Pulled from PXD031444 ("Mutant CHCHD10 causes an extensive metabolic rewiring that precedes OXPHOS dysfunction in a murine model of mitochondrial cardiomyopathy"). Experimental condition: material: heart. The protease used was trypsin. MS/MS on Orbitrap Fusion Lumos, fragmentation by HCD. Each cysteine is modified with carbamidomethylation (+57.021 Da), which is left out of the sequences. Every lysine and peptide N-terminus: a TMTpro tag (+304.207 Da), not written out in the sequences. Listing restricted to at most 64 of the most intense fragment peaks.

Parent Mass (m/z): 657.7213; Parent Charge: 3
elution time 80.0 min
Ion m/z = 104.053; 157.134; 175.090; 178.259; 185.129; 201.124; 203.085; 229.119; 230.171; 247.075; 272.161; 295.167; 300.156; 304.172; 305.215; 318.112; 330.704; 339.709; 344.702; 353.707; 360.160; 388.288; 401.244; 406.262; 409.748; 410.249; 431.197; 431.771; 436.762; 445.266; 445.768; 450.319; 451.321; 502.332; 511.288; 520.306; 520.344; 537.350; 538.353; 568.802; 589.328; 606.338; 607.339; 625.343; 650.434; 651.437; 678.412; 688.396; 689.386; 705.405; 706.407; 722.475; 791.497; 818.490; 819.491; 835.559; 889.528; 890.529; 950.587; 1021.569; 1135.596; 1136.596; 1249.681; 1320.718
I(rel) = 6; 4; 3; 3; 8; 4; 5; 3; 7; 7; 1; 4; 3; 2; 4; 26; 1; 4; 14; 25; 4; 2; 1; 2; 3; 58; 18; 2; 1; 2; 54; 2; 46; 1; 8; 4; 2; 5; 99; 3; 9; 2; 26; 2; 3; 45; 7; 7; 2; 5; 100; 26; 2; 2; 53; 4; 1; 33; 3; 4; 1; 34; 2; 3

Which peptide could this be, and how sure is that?
TNSVIAMDLAISK (99%)

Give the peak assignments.
ion	m/z
b4+	706.41
y2+	538.35
b5+	819.49
y1+	451.32
y3+	651.44
b8+	1136.60
b6+	890.53
internal-AMD	318.11
y4+	722.48
b3+	607.34
internal-IAMD	431.20
b3-H2O+	589.33
internal-IA	185.13
b4-H2O+	688.40
internal-MD	247.08
a4+	678.41
Imm-M	104.05
internal-AM	203.09
internal-IA-CO	157.13
y5+	835.56
b7+	1021.57
internal-IS	201.12
whole tag	305.22
b2+	520.31
internal-MDL	360.16
y6+	950.59
internal-AM-CO	175.09
internal-DL	229.12
internal-DLA	300.16
b10+	1320.72
b1+	406.26
b9+	1249.68
a5+	791.50
y2-H2O+	520.34
b4-NH3+	689.39
internal-AIS	272.16

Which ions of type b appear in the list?
b1, b2, b3, b4, b5, b6, b7, b8, b9 and b10.

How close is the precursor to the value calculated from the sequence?
Theoretical m/z 657.7195; mass error +2.7 ppm.

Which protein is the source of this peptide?
Nidogen-1 (Nid1, P10493), residues 1168 to 1180.